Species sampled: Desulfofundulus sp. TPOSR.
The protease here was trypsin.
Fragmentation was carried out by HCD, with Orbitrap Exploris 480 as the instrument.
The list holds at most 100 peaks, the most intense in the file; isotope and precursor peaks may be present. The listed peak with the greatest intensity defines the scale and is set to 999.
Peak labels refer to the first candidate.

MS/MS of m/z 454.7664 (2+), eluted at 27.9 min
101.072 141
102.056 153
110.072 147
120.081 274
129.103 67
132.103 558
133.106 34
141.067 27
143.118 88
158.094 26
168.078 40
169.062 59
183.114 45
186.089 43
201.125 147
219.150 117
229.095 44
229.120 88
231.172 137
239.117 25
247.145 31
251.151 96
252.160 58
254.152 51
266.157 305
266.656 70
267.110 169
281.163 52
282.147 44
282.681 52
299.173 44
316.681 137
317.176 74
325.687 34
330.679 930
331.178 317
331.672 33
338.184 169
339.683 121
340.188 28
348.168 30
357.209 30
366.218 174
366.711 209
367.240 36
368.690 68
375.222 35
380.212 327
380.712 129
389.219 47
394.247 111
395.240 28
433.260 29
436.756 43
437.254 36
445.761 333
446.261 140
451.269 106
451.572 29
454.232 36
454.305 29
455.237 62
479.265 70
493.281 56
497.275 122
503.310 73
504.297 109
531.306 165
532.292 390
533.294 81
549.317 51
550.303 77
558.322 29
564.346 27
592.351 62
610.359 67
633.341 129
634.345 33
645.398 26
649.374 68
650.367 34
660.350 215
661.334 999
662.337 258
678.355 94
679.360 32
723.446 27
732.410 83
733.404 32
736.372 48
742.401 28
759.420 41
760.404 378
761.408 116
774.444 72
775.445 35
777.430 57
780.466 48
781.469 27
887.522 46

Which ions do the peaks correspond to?
132.103 y1 +L, 231.172 y2 +V, 497.275 y4 +HE, 610.359 y5 +L, 723.446 y6 +L, 780.466 y7 +G, 186.089 b2 +QG, 299.173 b3 +L, 549.317 b5 +LH, 678.355 b6 +E, 339.683 b6 2+, 777.430 b7 +V, 389.219 b7 2+, 479.265 y4-H2O, 592.351 y5-H2O, 168.078 b2-H2O, 169.062 b2-NH3, 281.163 b3-H2O, 282.147 b3-NH3, 394.247 b4-H2O, 531.306 b5-H2O, 532.292 b5-NH3, 266.157 b5-H2O 2+, 660.350 b6-H2O, 661.334 b6-NH3, 330.679 b6-H2O 2+, 759.420 b7-H2O, 760.404 b7-NH3, 380.212 b7-H2O 2+, 101.072 a1, 158.094 a2, 650.367 a6, 445.761 precursor-H2O 2+, 201.125 internal-EV-CO, 229.120 internal-EV, 239.117 internal-HE-CO, 251.151 internal-LH, 267.110 internal-HE, 493.281 internal-LLHE, 102.056 E immonium, 110.072 H immonium, 133.106 y1 isotope, 266.656 b5-H2O 2+ isotope, 331.178 b6-H2O 2+ isotope, 340.188 b6 2+ isotope, 380.712 b7-H2O 2+ isotope, 446.261 precursor-H2O 2+ isotope, 533.294 b5-NH3 isotope, 662.337 b6-NH3 isotope, 679.360 b6 isotope, 761.408 b7-NH3 isotope, 781.469 y7 isotope

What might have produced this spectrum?
  QGLLHEVL, probability 99%

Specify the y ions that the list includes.
y1, y2, y4, y5, y6 and y7.

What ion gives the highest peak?
m/z 661.334 is assigned as b6-NH3, that is, the first 6 residues (QGLLHE), charge 1+ after loss of ammonia.

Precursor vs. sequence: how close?
The calculated m/z equals 454.7636; accordingly, the error equals +6.1 ppm.

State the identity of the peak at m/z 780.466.
The peak at m/z 780.466 comes from y7, that is, the last 7 residues (GLLHEVL), charge 1+.